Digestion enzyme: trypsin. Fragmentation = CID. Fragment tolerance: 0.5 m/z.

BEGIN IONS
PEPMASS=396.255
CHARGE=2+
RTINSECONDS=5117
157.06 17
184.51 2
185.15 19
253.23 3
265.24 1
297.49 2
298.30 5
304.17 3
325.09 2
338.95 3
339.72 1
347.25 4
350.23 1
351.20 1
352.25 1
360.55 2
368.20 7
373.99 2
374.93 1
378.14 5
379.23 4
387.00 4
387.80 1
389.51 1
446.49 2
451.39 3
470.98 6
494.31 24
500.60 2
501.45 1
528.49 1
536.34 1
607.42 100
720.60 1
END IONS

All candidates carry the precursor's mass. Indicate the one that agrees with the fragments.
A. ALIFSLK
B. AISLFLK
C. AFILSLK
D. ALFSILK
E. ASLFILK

Option A.

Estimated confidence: very high
What each peak is:
ion	m/z
a2	157.06
b2	185.15
b3	298.30
y5(2+)	304.17
y3	347.25
y4	494.31
y5	607.42